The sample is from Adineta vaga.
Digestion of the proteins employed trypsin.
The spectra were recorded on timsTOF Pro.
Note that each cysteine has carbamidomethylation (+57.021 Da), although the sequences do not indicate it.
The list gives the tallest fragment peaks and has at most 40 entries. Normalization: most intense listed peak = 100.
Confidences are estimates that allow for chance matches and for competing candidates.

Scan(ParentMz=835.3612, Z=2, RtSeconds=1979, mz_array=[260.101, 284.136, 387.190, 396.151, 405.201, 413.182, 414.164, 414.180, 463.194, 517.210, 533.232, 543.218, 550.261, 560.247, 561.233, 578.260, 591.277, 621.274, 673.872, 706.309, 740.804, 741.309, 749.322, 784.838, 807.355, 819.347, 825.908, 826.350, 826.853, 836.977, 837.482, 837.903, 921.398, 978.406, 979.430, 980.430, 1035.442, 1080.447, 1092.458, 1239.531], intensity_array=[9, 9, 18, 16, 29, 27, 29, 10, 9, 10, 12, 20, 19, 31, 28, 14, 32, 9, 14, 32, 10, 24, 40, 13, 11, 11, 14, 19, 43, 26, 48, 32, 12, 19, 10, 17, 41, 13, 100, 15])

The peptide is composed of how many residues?
Number of residues: 16.

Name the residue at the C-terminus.
It is lysine (K).

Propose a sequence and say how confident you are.
TAGSNFGGGNTDWEEK
Estimated probability: 99%

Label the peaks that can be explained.
387.190 y3-H2O, 405.201 y3, 413.182 b5-H2O, 414.164 b5-NH3, 517.210 int NTDW, 550.261 a6, 560.247 b6-H2O, 561.233 b6-NH3, 578.260 b6, 591.277 y4, 706.309 y5, 740.804 y14-NH3²⁺, 749.322 b9, 784.838 y15²⁺, 807.355 y6, 826.350 precursor-H2O²⁺, 826.853 precursor-NH3²⁺, 921.398 y7, 978.406 y8, 1035.442 y9, 1092.458 y10, 1239.531 y11